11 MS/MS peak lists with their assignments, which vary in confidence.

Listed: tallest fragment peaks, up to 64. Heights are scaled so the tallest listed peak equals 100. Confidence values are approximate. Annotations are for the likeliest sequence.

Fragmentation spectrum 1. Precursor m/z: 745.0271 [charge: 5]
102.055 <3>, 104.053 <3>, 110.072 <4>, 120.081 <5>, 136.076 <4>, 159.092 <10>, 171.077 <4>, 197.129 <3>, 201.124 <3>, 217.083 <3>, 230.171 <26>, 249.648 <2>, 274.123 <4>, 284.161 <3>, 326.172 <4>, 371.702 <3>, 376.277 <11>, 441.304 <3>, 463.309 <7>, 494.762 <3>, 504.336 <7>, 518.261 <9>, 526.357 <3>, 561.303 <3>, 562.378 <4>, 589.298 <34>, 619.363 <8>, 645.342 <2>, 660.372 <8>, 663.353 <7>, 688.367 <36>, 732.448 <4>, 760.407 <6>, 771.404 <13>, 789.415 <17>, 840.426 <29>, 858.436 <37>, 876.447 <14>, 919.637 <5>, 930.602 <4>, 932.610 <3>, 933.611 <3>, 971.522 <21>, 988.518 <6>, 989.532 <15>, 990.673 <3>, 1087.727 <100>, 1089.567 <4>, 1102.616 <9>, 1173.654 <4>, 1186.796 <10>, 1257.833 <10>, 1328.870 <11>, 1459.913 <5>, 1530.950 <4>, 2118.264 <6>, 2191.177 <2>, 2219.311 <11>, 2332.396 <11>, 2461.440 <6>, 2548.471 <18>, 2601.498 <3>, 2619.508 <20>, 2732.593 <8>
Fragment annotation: [(376.277, "y1 +K(tmt)"), (463.309, "y2 +S"), (562.378, "y3 +V"), (919.637, "y4 +K(tmt)"), (990.673, "y5 +A"), (1087.727, "y6 +P"), (1186.796, "y7 +V"), (1257.833, "y8 +A"), (1328.870, "y9 +A"), (1459.913, "y10 +M"), (1530.950, "y11 +A"), (2118.264, "y14 +K(tmt)DD"), (2219.311, "y15 +T"), (2332.396, "y16 +L"), (2461.440, "y17 +E"), (2548.471, "y18 +S"), (2619.508, "y19 +A"), (2732.593, "y20 +L"), (518.261, "b3 +(tmt)-AGC(cam)"), (589.298, "b4 +A"), (688.367, "b5 +V"), (789.415, "b6 +T"), (876.447, "b7 +S"), (989.532, "b8 +L"), (1102.616, "b9 +L"), (1173.654, "b10 +A"), (2191.177, "b17"), (2601.498, "y19-H2O"), (771.404, "b6-H2O"), (858.436, "b7-H2O"), (971.522, "b8-H2O"), (561.303, "a4"), (660.372, "a5"), (197.129, "int VP"), (201.124, "int VT"), (217.083, "int SE"), (274.123, "int AMA"), (526.357, "int PAK(tmt)"), (102.055, "imm E"), (104.053, "imm M"), (230.171, "intact tag")]
Ranked matches:
1. (tmt)-AGC(cam)AVTSLLASELTK(tmt)DDAMAAVPAK(tmt)VSK(tmt)	secure
Modifications: a TMT 6/10/11-plex tag on the N-terminus, carbamidomethylation on C3, a TMT 6/10/11-plex tag on K15, a TMT 6/10/11-plex tag on K25 and a TMT 6/10/11-plex tag on K28

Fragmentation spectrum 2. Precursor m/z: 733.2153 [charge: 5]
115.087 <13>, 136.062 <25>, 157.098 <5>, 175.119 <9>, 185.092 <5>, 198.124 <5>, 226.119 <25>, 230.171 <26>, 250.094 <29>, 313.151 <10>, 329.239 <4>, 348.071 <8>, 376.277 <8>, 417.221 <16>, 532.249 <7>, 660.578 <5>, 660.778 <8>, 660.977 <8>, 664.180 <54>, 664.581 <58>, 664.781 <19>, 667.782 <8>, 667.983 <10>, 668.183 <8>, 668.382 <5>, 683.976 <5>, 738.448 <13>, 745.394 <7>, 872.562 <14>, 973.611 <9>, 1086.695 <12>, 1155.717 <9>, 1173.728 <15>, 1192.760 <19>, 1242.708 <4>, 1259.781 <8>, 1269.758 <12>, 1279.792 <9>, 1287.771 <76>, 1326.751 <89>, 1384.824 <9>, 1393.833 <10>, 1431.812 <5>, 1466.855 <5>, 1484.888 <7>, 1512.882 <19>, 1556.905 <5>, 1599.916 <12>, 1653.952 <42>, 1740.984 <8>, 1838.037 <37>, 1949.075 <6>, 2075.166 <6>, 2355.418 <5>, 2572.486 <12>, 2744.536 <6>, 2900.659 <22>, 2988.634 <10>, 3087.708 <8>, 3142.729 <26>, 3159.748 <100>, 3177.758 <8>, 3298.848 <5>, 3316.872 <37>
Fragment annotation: [(376.277, "y1 +K(tmt)"), (738.448, "y4 +PQH"), (1192.760, "y6 +PK(tmt)"), (1279.792, "y7 +S"), (1393.833, "y8 +N"), (1556.905, "y9 +Y"), (1653.952, "y10 +P"), (1740.984, "y11 +S"), (1838.037, "y12 +P"), (872.562, "b4"), (973.611, "b5 +T"), (1086.695, "b6 +L"), (1173.728, "b7 +S"), (1287.771, "b8 +N"), (1384.824, "b9 +P"), (1512.882, "b10 +Q"), (1599.916, "b11 +S"), (1949.075, "y13-NH3"), (1155.717, "b7-H2O"), (1269.758, "b8-H2O"), (1259.781, "a8"), (1484.888, "a10"), (313.151, "int PQS"), (230.171, "intact tag")]
Ranked matches:
1. (tmt)-AVK(tmt)DTLSNPQSPQPSPYNSPK(tmt)PQHK(tmt)	secure
Modifications: a TMT 6/10/11-plex tag on the N-terminus, a TMT 6/10/11-plex tag on K3, a TMT 6/10/11-plex tag on K21 and a TMT 6/10/11-plex tag on K25

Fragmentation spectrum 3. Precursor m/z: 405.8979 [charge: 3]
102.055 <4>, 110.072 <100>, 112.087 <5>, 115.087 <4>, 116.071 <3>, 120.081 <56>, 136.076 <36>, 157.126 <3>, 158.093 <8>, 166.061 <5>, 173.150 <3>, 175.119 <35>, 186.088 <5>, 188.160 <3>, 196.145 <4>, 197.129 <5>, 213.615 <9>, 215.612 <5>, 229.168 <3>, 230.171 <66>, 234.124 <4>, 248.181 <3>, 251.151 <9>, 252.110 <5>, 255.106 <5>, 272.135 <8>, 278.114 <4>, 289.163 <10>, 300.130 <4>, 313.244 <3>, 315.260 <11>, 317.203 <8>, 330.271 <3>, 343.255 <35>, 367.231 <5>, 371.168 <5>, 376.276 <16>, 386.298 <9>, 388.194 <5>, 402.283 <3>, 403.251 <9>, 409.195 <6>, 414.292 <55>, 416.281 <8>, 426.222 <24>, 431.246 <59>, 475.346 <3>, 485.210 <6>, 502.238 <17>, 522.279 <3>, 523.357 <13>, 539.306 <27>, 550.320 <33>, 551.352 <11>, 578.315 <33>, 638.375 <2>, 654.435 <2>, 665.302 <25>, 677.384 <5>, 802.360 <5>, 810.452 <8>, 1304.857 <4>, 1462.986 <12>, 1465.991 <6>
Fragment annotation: [(175.119, "y1 +R"), (289.163, "y2 +N"), (426.222, "y3 +H"), (213.615, "y3²⁺"), (539.306, "y4 +L"), (638.375, "y5 +V"), (317.203, "b1 +(tmt)-S"), (431.246, "b2 +N"), (578.315, "b3 +F"), (677.384, "b4 +V"), (158.093, "y1-NH3"), (272.135, "y2-NH3"), (409.195, "y3-NH3"), (522.279, "y4-NH3"), (403.251, "a2"), (550.320, "a3"), (251.151, "int LH"), (252.110, "int HN"), (110.072, "imm H"), (112.087, "imm R-NH3"), (120.081, "imm F"), (230.171, "intact tag")]
Ranked matches:
1. (tmt)-SNFVLHNR	secure
Modifications: a TMT 6/10/11-plex tag on the N-terminus

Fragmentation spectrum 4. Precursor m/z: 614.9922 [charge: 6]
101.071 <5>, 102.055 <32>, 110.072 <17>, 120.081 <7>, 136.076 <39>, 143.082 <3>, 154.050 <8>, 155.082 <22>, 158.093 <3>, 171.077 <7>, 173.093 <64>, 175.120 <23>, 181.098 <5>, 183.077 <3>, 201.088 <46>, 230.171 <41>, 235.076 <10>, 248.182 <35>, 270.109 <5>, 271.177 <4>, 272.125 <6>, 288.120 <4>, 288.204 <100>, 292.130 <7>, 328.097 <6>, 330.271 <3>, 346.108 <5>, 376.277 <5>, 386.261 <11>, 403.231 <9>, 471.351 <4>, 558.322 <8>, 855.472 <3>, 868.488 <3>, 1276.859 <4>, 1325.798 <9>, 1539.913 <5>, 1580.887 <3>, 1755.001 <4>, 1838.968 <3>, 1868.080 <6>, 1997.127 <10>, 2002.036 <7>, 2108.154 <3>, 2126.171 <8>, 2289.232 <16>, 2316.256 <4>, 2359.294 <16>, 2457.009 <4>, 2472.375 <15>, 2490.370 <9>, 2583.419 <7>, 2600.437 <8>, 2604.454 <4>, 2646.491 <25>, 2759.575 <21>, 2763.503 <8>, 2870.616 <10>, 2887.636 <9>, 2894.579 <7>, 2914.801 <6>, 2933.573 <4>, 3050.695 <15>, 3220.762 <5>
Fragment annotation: [(175.120, "y1 +R"), (288.204, "y2 +L"), (403.231, "y3 +D"), (158.093, "y1-NH3"), (271.177, "y2-NH3"), (270.109, "int AES-H2O"), (288.120, "int AES"), (101.071, "imm Q"), (102.055, "imm E"), (110.072, "imm H"), (136.076, "imm Y"), (230.171, "intact tag")]
Ranked matches:
1. (tmt)-AEAESM(ox)YQIK(tmt)YEELQSLAGK(tmt)HGDDLR	uncertain

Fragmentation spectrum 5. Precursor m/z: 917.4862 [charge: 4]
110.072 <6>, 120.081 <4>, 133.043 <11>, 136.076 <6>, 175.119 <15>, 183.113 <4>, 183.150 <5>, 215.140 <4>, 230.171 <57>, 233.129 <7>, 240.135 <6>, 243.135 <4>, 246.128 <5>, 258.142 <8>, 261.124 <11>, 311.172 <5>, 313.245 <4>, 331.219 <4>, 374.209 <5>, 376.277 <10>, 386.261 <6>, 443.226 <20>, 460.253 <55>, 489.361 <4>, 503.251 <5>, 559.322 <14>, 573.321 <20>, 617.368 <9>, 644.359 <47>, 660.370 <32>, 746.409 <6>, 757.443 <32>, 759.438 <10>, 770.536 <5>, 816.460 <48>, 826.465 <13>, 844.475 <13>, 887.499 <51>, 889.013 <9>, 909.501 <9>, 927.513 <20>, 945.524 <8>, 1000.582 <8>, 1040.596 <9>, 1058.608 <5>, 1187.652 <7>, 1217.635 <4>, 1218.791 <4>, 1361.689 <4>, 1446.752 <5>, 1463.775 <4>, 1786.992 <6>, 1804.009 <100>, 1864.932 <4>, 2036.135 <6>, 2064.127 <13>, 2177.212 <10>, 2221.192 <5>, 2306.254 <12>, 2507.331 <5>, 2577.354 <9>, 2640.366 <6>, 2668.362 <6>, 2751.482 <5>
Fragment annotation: [(175.119, "y1 +R"), (460.253, "y4 +PST"), (559.322, "y5 +V"), (660.370, "y6 +T"), (759.438, "y7 +V"), (816.460, "y8 +G"), (887.499, "y9 +A"), (1000.582, "y10 +I"), (1217.635, "y12 +GC(cam)"), (1361.689, "y14 +GS"), (2221.192, "y19"), (331.219, "b1 +(tmt)-T"), (573.321, "b4 +GGQ"), (644.359, "b5 +A"), (757.443, "b6 +L"), (844.475, "b7 +S"), (945.524, "b8 +T"), (1058.608, "b9 +L"), (1187.652, "b10 +E"), (1446.752, "b12 +C(cam)V"), (1804.009, "b13 +K(tmt)"), (2064.127, "b15 +PY"), (2177.212, "b16 +L"), (2306.254, "b17 +E"), (2507.331, "b20 +GSG"), (443.226, "y4-NH3"), (826.465, "b7-H2O"), (927.513, "b8-H2O"), (1040.596, "b9-H2O"), (1786.992, "b13-NH3"), (2036.135, "a15"), (215.140, "int TL"), (233.129, "int PY-CO"), (243.135, "int LE"), (261.124, "int PY"), (374.209, "int PYL"), (503.251, "int PYLE"), (617.368, "int C(cam)VK(tmt)"), (746.409, "int EC(cam)VK(tmt)"), (133.043, "imm C(cam)"), (136.076, "imm Y"), (230.171, "intact tag")]
Ranked matches:
1. (tmt)-TGGQALSTLEC(cam)VK(tmt)PYLEGSGC(cam)IAGVTVPSTR	secure
Modifications: a TMT 6/10/11-plex tag on the N-terminus, carbamidomethylation on C11, a TMT 6/10/11-plex tag on K13 and carbamidomethylation on C21

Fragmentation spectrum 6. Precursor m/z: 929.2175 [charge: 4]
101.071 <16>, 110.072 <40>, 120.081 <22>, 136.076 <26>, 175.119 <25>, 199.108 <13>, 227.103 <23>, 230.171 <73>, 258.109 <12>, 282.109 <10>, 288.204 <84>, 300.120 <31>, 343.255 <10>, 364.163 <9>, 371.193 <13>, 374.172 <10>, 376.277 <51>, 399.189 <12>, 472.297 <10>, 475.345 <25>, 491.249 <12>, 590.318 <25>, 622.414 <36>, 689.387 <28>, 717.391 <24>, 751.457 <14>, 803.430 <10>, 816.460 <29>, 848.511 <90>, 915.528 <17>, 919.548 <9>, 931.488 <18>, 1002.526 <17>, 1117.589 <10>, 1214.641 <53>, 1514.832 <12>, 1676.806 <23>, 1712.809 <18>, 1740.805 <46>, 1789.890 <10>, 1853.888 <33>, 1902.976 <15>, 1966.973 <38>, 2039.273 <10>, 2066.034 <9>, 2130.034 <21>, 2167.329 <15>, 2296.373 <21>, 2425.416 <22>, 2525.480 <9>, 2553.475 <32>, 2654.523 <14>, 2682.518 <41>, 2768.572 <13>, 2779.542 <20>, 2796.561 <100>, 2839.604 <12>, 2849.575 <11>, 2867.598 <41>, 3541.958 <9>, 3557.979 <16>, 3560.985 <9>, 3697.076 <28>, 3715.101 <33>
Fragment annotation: [(175.119, "y1 +R"), (288.204, "y2 +L"), (717.391, "y6"), (816.460, "y7 +V"), (915.528, "y8 +V"), (1117.589, "y10 +SD"), (1214.641, "y11 +P"), (491.249, "b2 +(tmt)-NM(ox)"), (590.318, "b3 +V"), (689.387, "b4 +V"), (803.430, "b5 +N"), (931.488, "b6 +Q"), (1002.526, "b7 +A"), (1740.805, "b13"), (1853.888, "b14 +I"), (1966.973, "b15 +I"), (2130.034, "b16 +Y"), (1676.806, "b13-CH4SO"), (1789.890, "b14-CH4SO"), (1902.976, "b15-CH4SO"), (2066.034, "b16-CH4SO"), (1712.809, "a13"), (282.109, "int PSD-H2O"), (300.120, "int PSD"), (364.163, "int PEH"), (371.193, "int IQE"), (399.189, "int PSDV"), (101.071, "imm Q"), (110.072, "imm H"), (136.076, "imm Y"), (230.171, "intact tag")]
Ranked matches:
1. (tmt)-NM(ox)VVNQAQSC(cam)PEHIIYIQEPSDVVNSLDLR	secure
Modifications: a TMT 6/10/11-plex tag on the N-terminus, oxidation on M2 and carbamidomethylation on C10

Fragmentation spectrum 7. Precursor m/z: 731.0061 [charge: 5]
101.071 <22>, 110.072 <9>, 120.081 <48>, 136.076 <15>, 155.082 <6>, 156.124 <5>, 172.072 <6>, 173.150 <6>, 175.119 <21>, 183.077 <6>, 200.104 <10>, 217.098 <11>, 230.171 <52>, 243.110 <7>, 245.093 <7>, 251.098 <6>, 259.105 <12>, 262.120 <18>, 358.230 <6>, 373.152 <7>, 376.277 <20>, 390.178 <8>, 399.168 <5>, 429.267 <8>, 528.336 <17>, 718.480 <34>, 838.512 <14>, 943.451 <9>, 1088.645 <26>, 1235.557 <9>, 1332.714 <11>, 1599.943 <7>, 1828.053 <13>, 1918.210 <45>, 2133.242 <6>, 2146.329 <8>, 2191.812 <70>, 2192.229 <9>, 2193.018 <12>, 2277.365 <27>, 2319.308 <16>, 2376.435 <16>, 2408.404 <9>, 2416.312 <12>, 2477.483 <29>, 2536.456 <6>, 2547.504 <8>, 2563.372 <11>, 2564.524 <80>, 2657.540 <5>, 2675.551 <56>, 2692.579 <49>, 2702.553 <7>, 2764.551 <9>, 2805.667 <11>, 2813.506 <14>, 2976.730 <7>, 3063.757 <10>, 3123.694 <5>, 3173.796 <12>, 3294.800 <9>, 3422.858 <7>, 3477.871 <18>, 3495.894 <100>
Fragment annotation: [(175.119, "y1 +R"), (1088.645, "y6"), (1332.714, "y8 +ED"), (2813.506, "y20"), (3123.694, "y23 +PGR"), (358.230, "b1 +(tmt)-Q"), (429.267, "b2 +A"), (528.336, "b3 +V"), (838.512, "b6 +PGR"), (2133.242, "b16"), (2319.308, "b18 +AD"), (2563.372, "b20 +ED"), (101.071, "imm Q"), (120.081, "imm F"), (230.171, "intact tag")]
Ranked matches:
1. (tmt)-QAVPGRPGPFPSK(tmt)QQVADEDEIWK(tmt)QR	probable
Modifications: a TMT 6/10/11-plex tag on the N-terminus, a TMT 6/10/11-plex tag on K13 and a TMT 6/10/11-plex tag on K24

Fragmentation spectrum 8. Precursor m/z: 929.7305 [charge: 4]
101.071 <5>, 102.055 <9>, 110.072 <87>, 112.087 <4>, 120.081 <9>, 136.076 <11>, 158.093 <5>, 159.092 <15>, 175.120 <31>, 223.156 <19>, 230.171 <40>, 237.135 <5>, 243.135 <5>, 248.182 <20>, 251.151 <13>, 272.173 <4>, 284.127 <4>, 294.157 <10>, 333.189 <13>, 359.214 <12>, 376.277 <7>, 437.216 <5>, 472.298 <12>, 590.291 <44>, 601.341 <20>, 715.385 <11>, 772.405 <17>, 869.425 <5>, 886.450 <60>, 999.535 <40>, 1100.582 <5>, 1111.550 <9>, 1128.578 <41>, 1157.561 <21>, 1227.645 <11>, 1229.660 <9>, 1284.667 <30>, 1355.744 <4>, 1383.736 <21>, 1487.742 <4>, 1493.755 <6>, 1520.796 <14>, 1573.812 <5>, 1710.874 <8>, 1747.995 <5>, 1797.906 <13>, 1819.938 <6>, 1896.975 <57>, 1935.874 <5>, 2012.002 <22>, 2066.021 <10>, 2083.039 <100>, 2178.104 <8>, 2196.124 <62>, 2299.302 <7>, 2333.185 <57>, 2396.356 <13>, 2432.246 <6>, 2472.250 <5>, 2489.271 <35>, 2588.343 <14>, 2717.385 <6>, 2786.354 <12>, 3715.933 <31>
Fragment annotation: [(175.120, "y1 +R"), (333.189, "y3 +SA"), (590.291, "y5 +QE"), (1157.561, "y11"), (1573.812, "y14 +FIR"), (1710.874, "y15 +H"), (1797.906, "y16 +S"), (1896.975, "y17 +V"), (2012.002, "y18 +D"), (2083.039, "y19 +A"), (2196.124, "y20 +I"), (2333.185, "y21 +H"), (2432.246, "y22 +V"), (2489.271, "y23 +G"), (2588.343, "y24 +V"), (2717.385, "y25 +E"), (359.214, "b1 +(tmt)-E"), (472.298, "b2 +L"), (601.341, "b3 +E"), (715.385, "b4 +N"), (772.405, "b5 +G"), (886.450, "b6 +N"), (999.535, "b7 +L"), (1128.578, "b8 +E"), (1227.645, "b9 +V"), (1284.667, "b10 +G"), (1383.736, "b11 +V"), (1520.796, "b12 +H"), (1819.938, "b15 +IAD"), (158.093, "y1-NH3"), (2066.021, "y19-NH3"), (2178.104, "y20-H2O"), (2472.250, "y23-NH3"), (869.425, "b6-NH3"), (1111.550, "b8-NH3"), (1100.582, "a8"), (1355.744, "a11"), (3715.933, "parent"), (223.156, "int HI-CO"), (237.135, "int VH"), (243.135, "int LE"), (251.151, "int HI"), (294.157, "int GVH"), (437.216, "int HIAD"), (101.071, "imm Q"), (102.055, "imm E"), (110.072, "imm H"), (112.087, "imm R-NH3"), (120.081, "imm F"), (230.171, "intact tag")]
Ranked matches:
1. (tmt)-ELENGNLEVGVHIADVSHFIRPGNALDQESAR	secure
Modifications: a TMT 6/10/11-plex tag on the N-terminus

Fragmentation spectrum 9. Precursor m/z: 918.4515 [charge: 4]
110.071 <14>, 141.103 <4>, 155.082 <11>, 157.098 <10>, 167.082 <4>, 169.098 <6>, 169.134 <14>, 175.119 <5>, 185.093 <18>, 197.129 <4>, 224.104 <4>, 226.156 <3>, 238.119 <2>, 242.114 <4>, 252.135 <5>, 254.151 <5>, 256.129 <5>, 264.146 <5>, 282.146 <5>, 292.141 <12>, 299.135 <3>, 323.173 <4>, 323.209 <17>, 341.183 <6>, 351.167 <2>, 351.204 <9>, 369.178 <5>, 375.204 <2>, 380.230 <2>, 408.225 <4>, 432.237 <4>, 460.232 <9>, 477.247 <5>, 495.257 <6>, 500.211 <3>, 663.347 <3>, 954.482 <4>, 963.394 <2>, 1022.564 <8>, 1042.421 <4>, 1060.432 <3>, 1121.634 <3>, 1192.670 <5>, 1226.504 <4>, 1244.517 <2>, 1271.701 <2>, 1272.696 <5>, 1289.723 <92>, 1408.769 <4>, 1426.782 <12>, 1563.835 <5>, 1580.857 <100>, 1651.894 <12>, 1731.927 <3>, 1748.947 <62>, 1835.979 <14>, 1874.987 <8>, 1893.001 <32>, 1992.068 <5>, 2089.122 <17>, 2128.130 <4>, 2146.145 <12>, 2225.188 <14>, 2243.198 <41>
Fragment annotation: [(175.119, "y1 +R"), (1022.564, "y7"), (1121.634, "y8 +V"), (1192.670, "y9 +A"), (1289.723, "y10 +P"), (1426.782, "y11 +H"), (1580.857, "y13 +PG"), (1651.894, "y14 +A"), (1748.947, "y15 +P"), (1835.979, "y16 +S"), (1893.001, "y17 +G"), (1992.068, "y18 +V"), (2089.122, "y19 +P"), (2146.145, "y20 +G"), (2243.198, "y21 +P"), (185.093, "b2 +(ac)-AA"), (282.146, "b3 +P"), (369.178, "b4 +S"), (1271.701, "y10-H2O"), (1272.696, "y10-NH3"), (1408.769, "y11-H2O"), (1563.835, "y13-NH3"), (1731.927, "y15-NH3"), (1874.987, "y17-H2O"), (2128.130, "y20-H2O"), (2225.188, "y21-H2O"), (167.082, "b2-H2O"), (351.167, "b4-H2O"), (157.098, "a2"), (254.151, "a3"), (341.183, "a4"), (141.103, "int AP-CO"), (155.082, "int PG"), (169.098, "int AP"), (169.134, "int PV-CO"), (197.129, "int PV"), (224.104, "int PSG-H2O"), (238.119, "int APS-H2O"), (242.114, "int PSG"), (252.135, "int PGP"), (256.129, "int APS"), (292.141, "int PGH"), (299.135, "int PSGG"), (323.173, "int PAPG"), (351.204, "int PGPV"), (408.225, "int PGPVG"), (460.232, "int PAPGH"), (495.257, "int PGPVGS"), (110.071, "imm H")]
Ranked matches:
1. (ac)-AAPSPSGGGGSGGGSGSGTPGPVGSPAPGHPAVSSMQGK(tmt)R	probable
Modifications: acetylation on the N-terminus and a TMT 6/10/11-plex tag on K39

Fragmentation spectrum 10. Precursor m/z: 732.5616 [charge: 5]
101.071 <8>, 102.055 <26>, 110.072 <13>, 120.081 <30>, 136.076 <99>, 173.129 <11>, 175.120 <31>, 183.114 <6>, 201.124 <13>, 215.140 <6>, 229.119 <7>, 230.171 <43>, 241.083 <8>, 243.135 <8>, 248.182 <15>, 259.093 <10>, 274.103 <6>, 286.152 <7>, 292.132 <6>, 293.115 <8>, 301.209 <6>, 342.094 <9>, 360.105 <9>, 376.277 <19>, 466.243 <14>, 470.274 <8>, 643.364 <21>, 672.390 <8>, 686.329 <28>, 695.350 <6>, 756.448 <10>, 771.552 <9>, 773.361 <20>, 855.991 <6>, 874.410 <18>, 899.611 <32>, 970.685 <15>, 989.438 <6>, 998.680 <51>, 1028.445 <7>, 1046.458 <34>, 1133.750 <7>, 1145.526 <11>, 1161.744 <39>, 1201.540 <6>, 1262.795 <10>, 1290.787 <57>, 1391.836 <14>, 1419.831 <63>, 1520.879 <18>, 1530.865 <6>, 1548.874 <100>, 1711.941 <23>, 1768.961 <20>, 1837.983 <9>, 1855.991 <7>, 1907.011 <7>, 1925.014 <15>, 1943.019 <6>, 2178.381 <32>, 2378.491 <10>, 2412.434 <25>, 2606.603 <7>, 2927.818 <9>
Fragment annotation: [(175.120, "y1 +R"), (466.243, "y3 +YQ"), (686.329, "y5 +GY"), (773.361, "y6 +S"), (874.410, "y7 +T"), (989.438, "y8 +D"), (1046.458, "y9 +G"), (1145.526, "y10 +V"), (301.209, "b1 +(tmt)-A"), (771.552, "b3 +IK(tmt)"), (899.611, "b4 +Q"), (998.680, "b5 +V"), (1161.744, "b6 +Y"), (1290.787, "b7 +E"), (1419.831, "b8 +E"), (1548.874, "b9 +E"), (1711.941, "b10 +Y"), (1768.961, "b11 +G"), (1855.991, "b12 +S"), (1943.019, "b13 +S"), (286.152, "y2-NH3"), (1028.445, "y9-H2O"), (1530.865, "b9-H2O"), (1837.983, "b12-H2O"), (1925.014, "b13-H2O"), (970.685, "a5"), (1133.750, "a6"), (1262.795, "a7"), (1391.836, "a8"), (1520.879, "a9"), (173.129, "int SL-CO"), (183.114, "int SL-H2O"), (201.124, "int SL"), (215.140, "int LE-CO"), (241.083, "int EE-H2O"), (243.135, "int LE"), (259.093, "int EE"), (274.103, "int GDT"), (292.132, "int YQ"), (293.115, "int YE"), (342.094, "int EDD-H2O"), (360.105, "int EDD"), (101.071, "imm Q"), (102.055, "imm E"), (136.076, "imm Y"), (230.171, "intact tag")]
Ranked matches:
1. (tmt)-AIK(tmt)QVYEEEYGSSLEDDVVGDTSGYYQR	secure
Modifications: a TMT 6/10/11-plex tag on the N-terminus and a TMT 6/10/11-plex tag on K3

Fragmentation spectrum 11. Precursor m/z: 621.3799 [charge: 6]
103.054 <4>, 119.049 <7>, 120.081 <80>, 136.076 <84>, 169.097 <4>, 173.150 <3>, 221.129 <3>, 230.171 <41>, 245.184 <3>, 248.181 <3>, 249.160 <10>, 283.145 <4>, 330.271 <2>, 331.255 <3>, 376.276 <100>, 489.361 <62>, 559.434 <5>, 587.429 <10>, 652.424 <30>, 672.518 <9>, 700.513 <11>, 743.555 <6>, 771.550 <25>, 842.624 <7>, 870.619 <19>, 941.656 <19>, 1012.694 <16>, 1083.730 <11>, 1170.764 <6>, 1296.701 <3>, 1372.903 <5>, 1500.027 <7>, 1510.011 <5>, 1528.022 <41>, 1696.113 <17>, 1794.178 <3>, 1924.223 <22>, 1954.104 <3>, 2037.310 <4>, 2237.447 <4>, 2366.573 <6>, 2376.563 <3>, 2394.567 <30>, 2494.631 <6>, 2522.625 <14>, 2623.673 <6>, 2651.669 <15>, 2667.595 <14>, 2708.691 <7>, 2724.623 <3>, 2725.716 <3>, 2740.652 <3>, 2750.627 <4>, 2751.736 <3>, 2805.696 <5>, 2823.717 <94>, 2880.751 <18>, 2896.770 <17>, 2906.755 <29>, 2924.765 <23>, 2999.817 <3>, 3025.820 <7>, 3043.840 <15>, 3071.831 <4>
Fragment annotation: [(376.276, "y1 +K(tmt)"), (489.361, "y2 +I"), (245.184, "y2²⁺"), (652.424, "y3 +Y"), (587.429, "b1 +(tmt)-K(tmt)"), (700.513, "b2 +I"), (771.550, "b3 +A"), (870.619, "b4 +V"), (941.656, "b5 +A"), (1012.694, "b6 +A"), (1083.730, "b7 +A"), (1170.764, "b8 +S"), (1528.022, "b9 +K(tmt)"), (1696.113, "b11 +PA"), (1924.223, "b13 +VE"), (2037.310, "b14 +I"), (2394.567, "b15 +K(tmt)"), (2522.625, "b16 +Q"), (2651.669, "b17 +E"), (2708.691, "b18 +G"), (2823.717, "b19 +D"), (2924.765, "b20 +T"), (3071.831, "b21 +F"), (1510.011, "b9-H2O"), (2376.563, "b15-H2O"), (2805.696, "b19-H2O"), (2906.755, "b20-H2O"), (559.434, "a1"), (672.518, "a2"), (743.555, "a3"), (842.624, "a4"), (1500.027, "a9"), (2366.573, "a15"), (2494.631, "a16"), (2623.673, "a17"), (2896.770, "a20"), (3043.840, "a21"), (169.097, "int PA"), (120.081, "imm F"), (136.076, "imm Y"), (230.171, "intact tag")]
Ranked matches:
1. (tmt)-K(tmt)IAVAAASK(tmt)PAVEIK(tmt)QEGDTFYIK(tmt)	secure
Modifications: a TMT 6/10/11-plex tag on the N-terminus, a TMT 6/10/11-plex tag on K1, a TMT 6/10/11-plex tag on K9, a TMT 6/10/11-plex tag on K15 and a TMT 6/10/11-plex tag on K24

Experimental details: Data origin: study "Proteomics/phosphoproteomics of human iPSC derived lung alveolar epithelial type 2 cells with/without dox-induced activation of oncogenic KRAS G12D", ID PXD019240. Taxonomy: Homo sapiens. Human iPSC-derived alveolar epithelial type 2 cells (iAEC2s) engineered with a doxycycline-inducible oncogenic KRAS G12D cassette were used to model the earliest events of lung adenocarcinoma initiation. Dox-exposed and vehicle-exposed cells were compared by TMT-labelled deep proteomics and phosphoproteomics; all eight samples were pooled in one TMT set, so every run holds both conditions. Enzyme: trypsin. Instrument for these spectra: Q Exactive HF-X. Fragment peaks have been charge-reduced to 1+ wherever their charge could be determined.